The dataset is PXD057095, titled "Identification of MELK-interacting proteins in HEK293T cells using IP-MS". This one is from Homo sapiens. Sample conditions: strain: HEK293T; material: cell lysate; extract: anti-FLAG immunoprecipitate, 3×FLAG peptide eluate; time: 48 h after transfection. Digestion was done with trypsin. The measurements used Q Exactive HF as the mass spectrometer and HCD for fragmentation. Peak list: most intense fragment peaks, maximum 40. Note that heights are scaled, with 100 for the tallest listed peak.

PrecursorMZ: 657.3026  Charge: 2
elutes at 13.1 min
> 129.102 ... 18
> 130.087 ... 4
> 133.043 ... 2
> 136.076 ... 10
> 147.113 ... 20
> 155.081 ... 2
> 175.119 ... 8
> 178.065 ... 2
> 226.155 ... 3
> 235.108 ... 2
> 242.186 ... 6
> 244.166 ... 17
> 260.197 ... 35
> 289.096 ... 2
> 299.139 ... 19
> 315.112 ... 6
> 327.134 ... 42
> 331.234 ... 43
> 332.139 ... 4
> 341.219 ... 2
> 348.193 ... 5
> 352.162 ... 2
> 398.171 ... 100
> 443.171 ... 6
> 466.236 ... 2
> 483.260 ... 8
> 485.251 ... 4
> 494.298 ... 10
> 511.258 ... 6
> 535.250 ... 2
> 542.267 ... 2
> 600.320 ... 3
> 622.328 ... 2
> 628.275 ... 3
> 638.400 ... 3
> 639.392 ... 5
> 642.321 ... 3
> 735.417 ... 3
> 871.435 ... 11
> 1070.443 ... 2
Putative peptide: PGC[Carbamidomethyl]QPSSPC[Carbamidomethyl]VPK
Estimated confidence: almost certain
Modifications: carbamidomethylation on C3 and carbamidomethylation on C9
Chemical formula: C54H88N16O18S2
Monoisotopic mass: 1312.5904 Da
Error: +0.2 ppm
Cleavages seen: 6 of 11
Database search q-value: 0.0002
Protein match: TRAF-type zinc finger domain-containing protein 1 (TRAFD1, O14545)
Protein positions: 474-485
Neutral mass: 1312.591 Da
Interpreted peaks:
y1-H2O	129.102
y1-NH3	130.087
imm. C(cam)	133.043
y1	147.113
b2	155.081
y2-H2O	226.155
y2	244.166
b3	315.112
b4	443.171
y4-H2O	485.251
y5	600.320
y8	871.435
b10	1070.443